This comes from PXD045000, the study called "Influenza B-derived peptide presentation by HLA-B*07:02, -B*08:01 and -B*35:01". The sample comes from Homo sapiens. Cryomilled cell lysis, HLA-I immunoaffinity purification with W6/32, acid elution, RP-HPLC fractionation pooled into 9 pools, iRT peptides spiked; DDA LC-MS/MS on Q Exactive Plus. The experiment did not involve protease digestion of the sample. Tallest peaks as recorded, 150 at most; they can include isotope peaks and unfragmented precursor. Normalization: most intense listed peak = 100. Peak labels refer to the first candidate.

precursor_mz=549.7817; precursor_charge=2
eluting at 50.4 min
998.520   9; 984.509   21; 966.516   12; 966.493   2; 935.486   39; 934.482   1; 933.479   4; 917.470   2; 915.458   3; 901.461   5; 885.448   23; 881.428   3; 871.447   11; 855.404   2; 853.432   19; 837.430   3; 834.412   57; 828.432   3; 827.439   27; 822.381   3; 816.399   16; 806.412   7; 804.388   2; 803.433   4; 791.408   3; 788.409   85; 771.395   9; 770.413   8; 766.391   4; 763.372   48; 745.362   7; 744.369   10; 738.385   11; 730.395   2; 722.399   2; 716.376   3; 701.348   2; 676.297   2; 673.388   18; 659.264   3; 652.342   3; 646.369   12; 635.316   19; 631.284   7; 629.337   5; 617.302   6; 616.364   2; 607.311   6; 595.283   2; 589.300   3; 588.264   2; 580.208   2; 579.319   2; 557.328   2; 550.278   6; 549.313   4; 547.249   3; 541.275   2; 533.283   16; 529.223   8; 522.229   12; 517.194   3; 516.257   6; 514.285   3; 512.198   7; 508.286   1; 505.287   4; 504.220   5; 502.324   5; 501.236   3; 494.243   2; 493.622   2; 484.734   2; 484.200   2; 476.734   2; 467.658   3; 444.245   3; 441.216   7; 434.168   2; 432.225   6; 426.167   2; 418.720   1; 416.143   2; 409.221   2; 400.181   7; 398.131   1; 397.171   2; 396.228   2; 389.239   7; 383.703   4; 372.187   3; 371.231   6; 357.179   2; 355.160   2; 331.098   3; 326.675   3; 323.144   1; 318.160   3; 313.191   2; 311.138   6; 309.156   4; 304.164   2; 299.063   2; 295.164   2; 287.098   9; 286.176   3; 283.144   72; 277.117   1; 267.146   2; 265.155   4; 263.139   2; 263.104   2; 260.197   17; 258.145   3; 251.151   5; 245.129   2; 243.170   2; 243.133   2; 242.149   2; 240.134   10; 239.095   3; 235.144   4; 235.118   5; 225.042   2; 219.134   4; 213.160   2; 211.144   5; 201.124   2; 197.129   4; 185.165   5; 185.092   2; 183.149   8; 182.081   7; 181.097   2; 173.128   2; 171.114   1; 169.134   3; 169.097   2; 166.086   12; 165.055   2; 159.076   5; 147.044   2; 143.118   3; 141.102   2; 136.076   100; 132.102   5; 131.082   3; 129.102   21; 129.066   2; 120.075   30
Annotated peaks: 132.102 y1, 136.076 imm Y, 243.170 y2-NH3, 260.197 y2, 283.144 a2, 287.098 internal DGN, 311.138 b2, 357.179 internal NLE, 371.231 y3-H2O, 389.239 y3, 400.181 internal DGNL, 426.167 b3, 434.168 internal FDGN, 502.324 y4, 580.208 b5-NH3, 616.364 y5, 673.388 y6, 771.395 y7-NH3, 788.409 y7, 917.470 y8-H2O, 935.486 y8
Rank 1: YFDGNLEKL
Reliability: very strong, 99%
Alternatives: nothing close
Mods: none
Molecular formula: C51H75N11O16
Error: +8.7 ppm
Intensity explained: 35%
Bond coverage: 8 of 8
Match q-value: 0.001
Protein's organism: Homo sapiens
Measured neutral mass: 1097.549 Da
Order taken from the database: none